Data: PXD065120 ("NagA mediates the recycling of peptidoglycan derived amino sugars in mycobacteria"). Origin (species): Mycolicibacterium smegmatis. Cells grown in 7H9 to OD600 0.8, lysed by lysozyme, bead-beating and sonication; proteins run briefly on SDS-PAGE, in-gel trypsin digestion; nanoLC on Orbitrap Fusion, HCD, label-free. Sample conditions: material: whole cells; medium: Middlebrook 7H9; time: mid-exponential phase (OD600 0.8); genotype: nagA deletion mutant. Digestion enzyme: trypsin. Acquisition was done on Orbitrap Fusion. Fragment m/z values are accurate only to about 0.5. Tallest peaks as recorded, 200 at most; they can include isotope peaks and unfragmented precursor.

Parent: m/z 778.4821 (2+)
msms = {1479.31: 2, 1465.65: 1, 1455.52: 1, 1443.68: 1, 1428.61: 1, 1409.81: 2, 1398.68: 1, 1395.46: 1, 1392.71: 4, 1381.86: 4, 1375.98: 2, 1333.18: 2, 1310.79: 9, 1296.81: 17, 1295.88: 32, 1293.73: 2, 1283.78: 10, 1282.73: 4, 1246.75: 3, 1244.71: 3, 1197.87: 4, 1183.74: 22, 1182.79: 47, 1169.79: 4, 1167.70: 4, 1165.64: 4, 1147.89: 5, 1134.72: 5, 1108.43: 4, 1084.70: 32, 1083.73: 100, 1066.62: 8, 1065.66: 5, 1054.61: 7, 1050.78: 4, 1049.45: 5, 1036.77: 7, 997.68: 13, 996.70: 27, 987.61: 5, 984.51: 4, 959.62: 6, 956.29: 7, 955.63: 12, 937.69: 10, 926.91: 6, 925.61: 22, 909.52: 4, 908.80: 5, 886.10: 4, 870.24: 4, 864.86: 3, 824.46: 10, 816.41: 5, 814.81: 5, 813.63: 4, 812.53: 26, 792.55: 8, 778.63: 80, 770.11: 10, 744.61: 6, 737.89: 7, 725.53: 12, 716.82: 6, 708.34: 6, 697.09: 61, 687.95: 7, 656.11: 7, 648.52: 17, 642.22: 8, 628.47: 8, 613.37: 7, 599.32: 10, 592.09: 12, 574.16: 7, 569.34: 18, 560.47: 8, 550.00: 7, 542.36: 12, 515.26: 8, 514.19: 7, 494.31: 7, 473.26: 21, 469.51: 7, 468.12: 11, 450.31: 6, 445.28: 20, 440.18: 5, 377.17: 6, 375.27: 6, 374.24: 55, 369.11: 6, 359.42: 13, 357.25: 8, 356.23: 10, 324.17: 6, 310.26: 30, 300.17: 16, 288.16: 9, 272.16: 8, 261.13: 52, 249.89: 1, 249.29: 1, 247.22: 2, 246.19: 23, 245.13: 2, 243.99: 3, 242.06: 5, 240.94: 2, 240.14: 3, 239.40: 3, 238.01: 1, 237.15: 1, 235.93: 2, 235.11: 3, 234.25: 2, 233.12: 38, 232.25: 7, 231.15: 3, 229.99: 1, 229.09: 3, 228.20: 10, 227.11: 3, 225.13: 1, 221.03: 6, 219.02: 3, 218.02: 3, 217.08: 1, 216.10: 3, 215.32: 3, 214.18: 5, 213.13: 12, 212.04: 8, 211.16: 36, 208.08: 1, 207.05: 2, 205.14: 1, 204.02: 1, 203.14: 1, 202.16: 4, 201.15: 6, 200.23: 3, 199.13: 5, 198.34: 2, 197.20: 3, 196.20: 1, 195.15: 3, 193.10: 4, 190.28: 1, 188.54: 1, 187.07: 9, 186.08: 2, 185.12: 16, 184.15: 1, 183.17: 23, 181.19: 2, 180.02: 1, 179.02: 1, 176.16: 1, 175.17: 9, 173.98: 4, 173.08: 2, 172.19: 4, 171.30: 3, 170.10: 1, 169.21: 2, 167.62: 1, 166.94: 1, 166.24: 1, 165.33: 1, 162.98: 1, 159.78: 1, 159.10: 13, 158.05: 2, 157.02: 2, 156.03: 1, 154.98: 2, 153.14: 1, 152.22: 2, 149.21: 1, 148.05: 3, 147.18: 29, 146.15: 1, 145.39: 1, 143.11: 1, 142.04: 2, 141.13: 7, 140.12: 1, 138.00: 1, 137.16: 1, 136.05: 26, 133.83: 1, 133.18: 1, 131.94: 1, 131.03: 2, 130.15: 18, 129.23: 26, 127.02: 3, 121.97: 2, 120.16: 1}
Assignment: YPLVSAISRPLIVK, confident, 99%
Molecular formula: C74H126N18O18
Matched intensity: 48%
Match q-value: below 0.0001
Protein match: Argininosuccinate synthase (argG, A0QYS6)
Residues: 87-100
Taxon: Mycolicibacterium smegmatis
Precursor neutral mass: 1554.950 Da
Residues the ladder does not order: P10-L11
Peak assignments:
147.18 → y1
246.19 → y2
359.42 → y3
569.34 → y5
725.53 → y6
812.53 → y7
925.61 → y8
996.70 → y9
1083.73 → y10
1182.79 → y11
592.09 → y11(2+)
1295.88 → y12
648.52 → y12(2+)
697.09 → y13(2+)
261.13 → b2
374.24 → b3
473.26 → b4
560.47 → b5
987.61 → b9
1197.87 → b11
1310.79 → b12
129.23 → y1-H2O
228.20 → y2-H2O
1065.66 → y10-H2O
1375.98 → y13-NH3
356.23 → b3-H2O
542.36 → b5-H2O
613.37 → b6-H2O
1066.62 → b10-H2O
1293.73 → b12-NH3
233.12 → a2
445.28 → a4
959.62 → a9
1381.86 → a13
375.27 → b3 isotope
997.68 → y9 isotope
1183.74 → y11 isotope
1296.81 → y12 isotope